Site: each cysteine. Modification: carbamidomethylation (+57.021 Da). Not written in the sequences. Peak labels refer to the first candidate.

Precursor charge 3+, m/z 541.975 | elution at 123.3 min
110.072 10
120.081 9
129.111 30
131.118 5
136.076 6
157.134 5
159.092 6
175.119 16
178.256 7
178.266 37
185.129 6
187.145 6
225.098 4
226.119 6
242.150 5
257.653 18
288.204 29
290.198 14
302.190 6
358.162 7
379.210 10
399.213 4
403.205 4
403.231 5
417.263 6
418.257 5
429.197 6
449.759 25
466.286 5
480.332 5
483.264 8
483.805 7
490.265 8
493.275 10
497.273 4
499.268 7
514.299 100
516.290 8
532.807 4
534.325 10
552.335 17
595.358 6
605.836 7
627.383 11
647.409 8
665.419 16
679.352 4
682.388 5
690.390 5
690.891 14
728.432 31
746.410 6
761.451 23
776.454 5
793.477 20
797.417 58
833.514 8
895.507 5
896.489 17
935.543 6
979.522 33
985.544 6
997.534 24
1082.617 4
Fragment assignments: {"175.12": "y1", "288.20": "y2", "514.30": "y4", "257.65": "y4^2", "627.38": "y5", "728.43": "y6", "480.33": "b4", "595.36": "b5", "682.39": "b6", "797.42": "b7", "399.21": "b7^2", "896.49": "b8", "997.53": "b9", "499.27": "b9^2", "497.27": "y4-NH3", "979.52": "b9-H2O", "490.27": "b9-H2O^2"}
Sequence: RPIIDSDVTIPELR
Est. probability: 0.99
Theoretical neutral mass: 1622.8992 Da
Matched intensity: 46%
Bond coverage: 9 of 13
Species: Rhizobium etli
Precursor neutral mass: 1622.903 Da

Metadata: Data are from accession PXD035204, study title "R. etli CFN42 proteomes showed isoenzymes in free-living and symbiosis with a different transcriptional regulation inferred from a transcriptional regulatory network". The sample derives from Rhizobium etli CFN 42. Recorded for this sample: strain: CFN42; material: free-living cells; setting: free-living culture; time: 6 h growth; medium: minimal medium with ammonium chloride and succinate. Digestion of the proteins employed trypsin. MS/MS on LTQ, fragmentation by HCD.